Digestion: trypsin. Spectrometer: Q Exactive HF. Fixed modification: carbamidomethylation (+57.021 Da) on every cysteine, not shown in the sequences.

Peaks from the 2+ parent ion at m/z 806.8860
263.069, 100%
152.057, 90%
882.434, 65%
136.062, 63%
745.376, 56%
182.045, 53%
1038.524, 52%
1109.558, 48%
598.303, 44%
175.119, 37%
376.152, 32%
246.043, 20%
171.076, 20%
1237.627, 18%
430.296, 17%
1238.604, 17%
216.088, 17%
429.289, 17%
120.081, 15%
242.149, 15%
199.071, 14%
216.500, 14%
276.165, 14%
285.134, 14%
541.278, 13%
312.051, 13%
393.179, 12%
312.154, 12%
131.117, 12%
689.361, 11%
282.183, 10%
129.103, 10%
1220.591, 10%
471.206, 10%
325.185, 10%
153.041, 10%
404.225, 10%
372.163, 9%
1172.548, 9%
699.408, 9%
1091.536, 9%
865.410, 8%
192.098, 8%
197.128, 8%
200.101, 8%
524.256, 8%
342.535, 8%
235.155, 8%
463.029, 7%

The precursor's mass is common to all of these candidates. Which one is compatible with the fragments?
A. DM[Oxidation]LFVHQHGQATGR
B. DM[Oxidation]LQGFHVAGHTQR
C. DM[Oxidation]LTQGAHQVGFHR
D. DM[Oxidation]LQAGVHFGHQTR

Chosen: D (DM[Oxidation]LQAGVHFGHQTR). Matched ions (b and y): 5 for A, 8 for B, 4 for C and 12 for D.

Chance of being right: 0.99
Fragment matches: 120.081 -> F immonium; 175.119 -> y1+; 199.071 -> b2-CH4SO+; 200.101 -> QA internal; 242.149 -> LQ internal; 263.069 -> b2+; 276.165 -> y2+; 285.134 -> HF internal; 312.154 -> b3-CH4SO+; 376.152 -> b3+; 404.225 -> y3+; 524.256 -> y4-NH3+; 541.278 -> y4+; 598.303 -> y5+; 745.376 -> y6+; 865.410 -> y7-NH3+; 882.434 -> y7+; 1038.524 -> y9+; 1091.536 -> y10-H2O+; 1109.558 -> y10+; 1220.591 -> y11-NH3+; 1237.627 -> y11+